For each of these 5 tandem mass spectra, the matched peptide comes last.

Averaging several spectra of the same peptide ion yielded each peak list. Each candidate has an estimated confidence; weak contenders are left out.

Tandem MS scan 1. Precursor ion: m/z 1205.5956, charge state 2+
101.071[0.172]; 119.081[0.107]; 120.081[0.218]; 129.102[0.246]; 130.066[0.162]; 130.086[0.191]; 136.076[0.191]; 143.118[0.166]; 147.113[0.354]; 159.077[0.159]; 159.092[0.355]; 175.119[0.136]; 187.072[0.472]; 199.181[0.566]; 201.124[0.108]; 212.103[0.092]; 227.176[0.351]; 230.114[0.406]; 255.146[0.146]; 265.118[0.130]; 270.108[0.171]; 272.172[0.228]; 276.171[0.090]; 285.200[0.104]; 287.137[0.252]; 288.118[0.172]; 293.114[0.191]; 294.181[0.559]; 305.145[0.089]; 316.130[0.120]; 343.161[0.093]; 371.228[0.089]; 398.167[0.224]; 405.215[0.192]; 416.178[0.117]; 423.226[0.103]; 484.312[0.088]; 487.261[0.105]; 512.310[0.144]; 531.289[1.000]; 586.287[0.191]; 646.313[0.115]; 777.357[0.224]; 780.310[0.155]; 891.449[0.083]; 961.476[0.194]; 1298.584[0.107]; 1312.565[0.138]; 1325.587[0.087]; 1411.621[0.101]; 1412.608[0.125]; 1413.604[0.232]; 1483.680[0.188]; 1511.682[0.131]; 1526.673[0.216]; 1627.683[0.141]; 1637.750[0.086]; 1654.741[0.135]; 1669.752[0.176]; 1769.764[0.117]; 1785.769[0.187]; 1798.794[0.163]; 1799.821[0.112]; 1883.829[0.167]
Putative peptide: IIGIDLGTTNSC[Hex]VAIMDGTTPR, secure, 99%
Mods: a hexose on C12
Interpreted peaks: y5 at 531.289, a2 at 199.181, b2 at 227.176, y2 at 272.172, y7 at 777.357, y13 at 1526.673, y9 at 961.476, y16 at 1785.769, y2-17 at 255.146, b5 at 512.310, y1 at 175.119, y6 at 646.313, a5 at 484.312, y11 at 1325.587

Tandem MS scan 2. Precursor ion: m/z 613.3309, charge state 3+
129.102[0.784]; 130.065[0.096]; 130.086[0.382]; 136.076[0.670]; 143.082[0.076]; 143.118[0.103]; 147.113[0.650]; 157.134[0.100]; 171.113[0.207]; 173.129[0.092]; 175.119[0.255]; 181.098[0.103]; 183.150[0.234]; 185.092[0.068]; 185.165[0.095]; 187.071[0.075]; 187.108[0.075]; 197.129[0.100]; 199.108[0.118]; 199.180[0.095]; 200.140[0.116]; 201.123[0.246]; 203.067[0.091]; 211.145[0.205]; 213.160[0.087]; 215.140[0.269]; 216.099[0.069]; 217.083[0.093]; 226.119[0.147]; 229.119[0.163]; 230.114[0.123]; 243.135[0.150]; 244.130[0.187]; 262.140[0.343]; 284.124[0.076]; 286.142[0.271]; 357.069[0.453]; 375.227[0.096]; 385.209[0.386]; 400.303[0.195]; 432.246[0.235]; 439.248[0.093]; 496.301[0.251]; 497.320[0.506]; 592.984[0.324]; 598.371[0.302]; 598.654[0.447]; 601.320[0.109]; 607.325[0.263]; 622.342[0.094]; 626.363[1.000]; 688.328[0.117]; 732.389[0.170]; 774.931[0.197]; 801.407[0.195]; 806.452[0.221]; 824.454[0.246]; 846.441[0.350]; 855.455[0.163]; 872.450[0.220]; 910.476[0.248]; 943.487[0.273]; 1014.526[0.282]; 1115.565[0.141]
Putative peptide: RIINEPTAAALAYGLDK with a sodium ion in place of a proton (+21.982 Da); the site is not settled, secure, 99%
Interpreted peaks: b5 at 626.363, y1-18 at 129.102, immonium Y at 136.076, y1 at 147.113, b4 at 497.320, y1-17 at 130.086, b16^2 at 846.441, a5 at 598.371, y10 at 1014.526, y9 at 943.487, prec-18^3 at 607.325, b7-18 at 806.452, y8 at 872.450, internal GL at 171.113, y7 at 801.407, internal TAA at 244.130, internal TAA-18 at 226.119, y11 at 1115.565, y3^2 at 199.108, y6 at 688.328, internal GL-28 at 143.118, b8-18^2 at 439.248, y2 at 284.124, internal AA at 143.082

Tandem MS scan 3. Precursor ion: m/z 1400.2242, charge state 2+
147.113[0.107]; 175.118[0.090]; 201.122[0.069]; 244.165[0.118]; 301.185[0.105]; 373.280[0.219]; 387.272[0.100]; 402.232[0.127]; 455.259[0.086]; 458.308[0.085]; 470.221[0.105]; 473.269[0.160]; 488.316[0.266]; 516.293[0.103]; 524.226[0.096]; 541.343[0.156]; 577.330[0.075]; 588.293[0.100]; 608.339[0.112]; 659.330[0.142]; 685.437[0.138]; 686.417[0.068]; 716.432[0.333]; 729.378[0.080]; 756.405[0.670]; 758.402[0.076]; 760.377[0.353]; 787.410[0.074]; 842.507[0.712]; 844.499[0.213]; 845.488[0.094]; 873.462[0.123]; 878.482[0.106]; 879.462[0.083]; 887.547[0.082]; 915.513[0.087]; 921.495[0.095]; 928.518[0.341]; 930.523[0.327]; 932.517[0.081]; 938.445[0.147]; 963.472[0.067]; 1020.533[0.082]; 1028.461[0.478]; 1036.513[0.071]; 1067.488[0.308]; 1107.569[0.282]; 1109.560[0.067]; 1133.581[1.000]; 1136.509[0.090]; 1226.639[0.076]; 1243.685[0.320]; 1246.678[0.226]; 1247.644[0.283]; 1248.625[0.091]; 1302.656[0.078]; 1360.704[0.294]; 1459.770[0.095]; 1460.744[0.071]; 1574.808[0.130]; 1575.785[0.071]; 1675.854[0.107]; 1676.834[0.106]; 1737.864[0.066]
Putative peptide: AK[Crotonyl]IELSSAQQTDVNLPYITADATGPK, secure, 99%
Mods: crotonylation on K2
Interpreted peaks: y11 at 1133.581, y8 at 760.377, y13 at 1360.704, b10-17 at 1107.569, y12 at 1246.678, y5 at 473.269, y7 at 659.330, y15 at 1574.808, y4 at 402.232, y9 at 873.462, y2 at 244.165, y16 at 1675.854, y1 at 147.113, y16 13C at 1676.834, y3 at 301.185, y6 at 588.293, y14 at 1459.770, y5-18 at 455.259, b18^2 at 1020.533, y10 at 1036.513

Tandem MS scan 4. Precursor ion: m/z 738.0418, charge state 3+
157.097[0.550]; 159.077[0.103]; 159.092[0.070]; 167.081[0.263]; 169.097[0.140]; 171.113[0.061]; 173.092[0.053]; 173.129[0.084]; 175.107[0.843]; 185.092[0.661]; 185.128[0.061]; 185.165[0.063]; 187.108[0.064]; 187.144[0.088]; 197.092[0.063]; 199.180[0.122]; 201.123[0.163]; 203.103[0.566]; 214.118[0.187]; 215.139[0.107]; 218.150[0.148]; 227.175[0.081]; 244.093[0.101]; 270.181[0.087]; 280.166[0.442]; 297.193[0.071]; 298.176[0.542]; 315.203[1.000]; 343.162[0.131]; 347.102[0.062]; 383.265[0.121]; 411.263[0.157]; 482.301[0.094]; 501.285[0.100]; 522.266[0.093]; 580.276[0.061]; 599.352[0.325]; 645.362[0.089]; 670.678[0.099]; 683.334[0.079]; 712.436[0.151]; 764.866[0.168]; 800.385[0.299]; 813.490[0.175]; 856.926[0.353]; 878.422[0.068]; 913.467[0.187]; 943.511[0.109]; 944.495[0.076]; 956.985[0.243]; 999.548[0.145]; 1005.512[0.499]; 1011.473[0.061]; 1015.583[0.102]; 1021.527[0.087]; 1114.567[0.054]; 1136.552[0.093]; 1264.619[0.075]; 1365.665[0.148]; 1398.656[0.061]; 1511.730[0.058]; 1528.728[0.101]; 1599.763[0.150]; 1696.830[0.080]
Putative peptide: TTPSIIAYTQDGETLVGQPAK with a sodium ion in place of a proton (+21.982 Da); the site is not settled, secure, 99%
Interpreted peaks: y3 at 315.203, a2 at 175.107, b2-18 at 185.092, b2 at 203.103, internal VG at 157.097, y3-17 at 298.176, y19^2 at 1005.512, y16^2 at 856.926, y6 at 599.352, y15^2 at 800.385, y18^2 at 956.985, y17^2 at 913.467, y8 at 813.490, y14^2 at 764.866, y2-17 at 201.123, internal PSII at 411.263, y7 at 712.436, y15 at 1599.763, y2 at 218.150, y13 at 1365.665, y10 at 999.548, internal PA at 169.097, internal II-28 at 199.180, internal TL at 215.139, y14 at 1528.728, y19^3 at 670.678, internal PSIIA at 482.301, y11 at 1136.552, internal PSIIAY at 645.362, internal TL-28 at 187.144, internal LVG at 270.181, internal II at 227.175, y13^2 at 683.334, y12 at 1264.619, y3-18 at 297.193, internal IA at 185.128

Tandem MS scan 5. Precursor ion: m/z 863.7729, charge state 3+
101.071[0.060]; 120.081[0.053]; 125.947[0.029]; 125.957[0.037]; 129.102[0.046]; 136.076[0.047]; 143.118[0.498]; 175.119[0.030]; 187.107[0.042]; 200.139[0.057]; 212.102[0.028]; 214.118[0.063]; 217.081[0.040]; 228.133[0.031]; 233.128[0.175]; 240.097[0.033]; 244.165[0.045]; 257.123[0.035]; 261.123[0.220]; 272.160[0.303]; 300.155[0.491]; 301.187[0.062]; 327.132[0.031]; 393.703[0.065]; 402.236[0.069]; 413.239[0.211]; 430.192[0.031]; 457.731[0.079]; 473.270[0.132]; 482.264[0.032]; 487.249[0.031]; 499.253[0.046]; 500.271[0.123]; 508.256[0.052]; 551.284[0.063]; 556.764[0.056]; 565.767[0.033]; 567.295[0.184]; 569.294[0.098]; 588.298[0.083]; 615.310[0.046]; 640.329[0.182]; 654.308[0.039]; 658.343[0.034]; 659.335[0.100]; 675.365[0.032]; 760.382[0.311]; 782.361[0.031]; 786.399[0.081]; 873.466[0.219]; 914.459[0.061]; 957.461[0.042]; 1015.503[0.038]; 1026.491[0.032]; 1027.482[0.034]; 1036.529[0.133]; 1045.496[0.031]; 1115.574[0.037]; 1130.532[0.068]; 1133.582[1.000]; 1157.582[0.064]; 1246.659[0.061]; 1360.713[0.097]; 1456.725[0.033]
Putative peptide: [Carbamidomethyl]-IELSSAQQTDVNLPYITADATGPK, probable, 95%
Mods: carbamidomethylation on the N-terminus
Interpreted peaks: y11 at 1133.582, a1 at 143.118, b2 at 300.155, y8 at 760.382, a2 at 272.160, internal PY at 261.123, y9 at 873.466, b3 at 413.239, y11^2 at 567.295, b6-18 at 640.329, internal PY-28 at 233.128, y10 at 1036.529, y5 at 473.270, b4 at 500.271, y7 at 659.335, b5-18 at 569.294, y13 at 1360.713, y6 at 588.298, b7 at 786.399, y4 at 402.236, b10 at 1130.532, internal VN at 214.118, y3 at 301.187, y12 at 1246.659, b8 at 914.459, immonium Q at 101.071, immonium Y at 136.076, y1-18 at 129.102, y2 at 244.165, internal TD at 217.081, b9 at 1015.503, y11-18 at 1115.574, internal QQ at 257.123, b6 at 658.343, b13 at 1456.725, b4-18 at 482.264, y5-18^2 at 228.133, internal TDVN at 430.192

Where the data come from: Taxon: Escherichia coli. Fragmentation technique: HCD.